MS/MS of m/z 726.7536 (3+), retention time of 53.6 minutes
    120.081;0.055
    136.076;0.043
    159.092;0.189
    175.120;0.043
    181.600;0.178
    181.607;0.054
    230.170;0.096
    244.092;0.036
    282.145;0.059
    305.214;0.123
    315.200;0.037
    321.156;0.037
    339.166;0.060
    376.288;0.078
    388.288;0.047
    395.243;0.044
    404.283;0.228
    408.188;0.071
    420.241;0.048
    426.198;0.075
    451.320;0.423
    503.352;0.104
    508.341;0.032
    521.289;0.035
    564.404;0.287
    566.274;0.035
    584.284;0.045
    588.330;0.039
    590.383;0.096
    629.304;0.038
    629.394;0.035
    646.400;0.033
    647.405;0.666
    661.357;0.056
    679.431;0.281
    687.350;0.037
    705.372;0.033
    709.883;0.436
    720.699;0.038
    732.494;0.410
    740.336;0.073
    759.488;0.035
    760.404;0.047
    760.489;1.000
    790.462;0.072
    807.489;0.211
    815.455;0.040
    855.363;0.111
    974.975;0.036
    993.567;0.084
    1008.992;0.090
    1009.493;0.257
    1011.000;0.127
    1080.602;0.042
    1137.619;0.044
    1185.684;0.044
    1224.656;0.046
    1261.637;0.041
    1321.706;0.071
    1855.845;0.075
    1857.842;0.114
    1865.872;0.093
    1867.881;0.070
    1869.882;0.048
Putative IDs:
* [TMTpro]-VVSGLPPSGSWQDLK[TMTpro] 99%
PTMs: a TMTpro tag on the N-terminus and a TMTpro tag on K15 | Chemical formula: C87[13C]14H162N20[15N]4O28 | Theoretical neutral mass: 2177.2341 Da | Mass error: +2.2 ppm | Intensity explained: 69% | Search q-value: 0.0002 | Organism: Mus musculus | Specificity: one end was not made by the enzyme | Order not shown by the fragments: none
Annotation: 451.320 (y1), 564.404 (y2), 679.431 (y3), 807.489 (y4), 993.567 (y5), 1080.602 (y6), 1137.619 (y7), 1224.656 (y8), 1321.706 (y9), 661.357 (y9++), 709.883 (y10++), 404.283 (b1), 503.352 (b2), 590.383 (b3), 647.405 (b4), 760.489 (b5), 1185.684 (b10), 790.462 (y4-NH3), 395.243 (y4-H2O++), 629.394 (b4-H2O), 376.288 (a1), 732.494 (a5), 244.092 (int(QD)), 282.145 (int(PPS)), 339.166 (int(PPSG)), 426.198 (int(PPSGS)), 159.092 (imm(W)), 305.214 (whole tag)

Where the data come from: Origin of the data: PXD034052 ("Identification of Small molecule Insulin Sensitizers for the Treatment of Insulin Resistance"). The biological source of the sample is Mus musculus. Reduction, alkylation, SP3 cleanup, trypsin/Lys-C digestion, TMTpro-16plex labelling, pooling, basic pH reverse-phase fractionation (24 fractions, 12 analysed), stage-tip desalting, LC-MS/MS on Orbitrap Eclipse. Recorded for this sample: multiplex: pooled TMTpro-16plex channels of mixed experimental conditions. The proteins underwent trypsin digestion. Acquisition: HCD on Orbitrap Eclipse.